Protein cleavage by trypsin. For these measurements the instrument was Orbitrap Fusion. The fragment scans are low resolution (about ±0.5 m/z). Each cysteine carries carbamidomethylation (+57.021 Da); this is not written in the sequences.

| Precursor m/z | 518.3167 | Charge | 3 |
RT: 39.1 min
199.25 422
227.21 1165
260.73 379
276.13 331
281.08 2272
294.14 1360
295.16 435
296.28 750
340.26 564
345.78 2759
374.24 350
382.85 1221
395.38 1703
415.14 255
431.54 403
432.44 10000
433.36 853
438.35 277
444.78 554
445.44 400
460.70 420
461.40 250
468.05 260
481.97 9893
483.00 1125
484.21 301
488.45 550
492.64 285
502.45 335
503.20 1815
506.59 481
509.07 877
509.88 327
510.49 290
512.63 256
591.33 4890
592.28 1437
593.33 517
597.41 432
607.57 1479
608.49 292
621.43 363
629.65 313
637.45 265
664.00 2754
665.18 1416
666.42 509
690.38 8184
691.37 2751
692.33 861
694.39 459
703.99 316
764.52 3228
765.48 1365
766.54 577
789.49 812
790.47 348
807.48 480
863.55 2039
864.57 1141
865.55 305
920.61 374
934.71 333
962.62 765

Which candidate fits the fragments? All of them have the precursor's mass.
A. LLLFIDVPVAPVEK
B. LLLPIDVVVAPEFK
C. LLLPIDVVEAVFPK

(B)
b and y ions that find a matching peak: 5 for A, 18 for B and 14 for C.

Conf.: confident, 99%
Fragment assignments:
a2	199.25
b2	227.21
y2-H2O	276.13
y2	294.14
b3	340.26
y6^2	345.78
b7^2	382.85
y7^2	395.38
b8^2	432.44
y8^2	444.78
b9^2	481.97
y4-NH3	503.20
y5	591.33
y5 13C	592.28
y11^2	607.57
a6	637.45
y12^2	664.00
y6	690.38
y6 13C	691.37
b13^2	703.99
b7	764.52
b7 13C	765.48
y7	789.49
y7 13C	790.47
b8	863.55
b8 13C	864.57
b9	962.62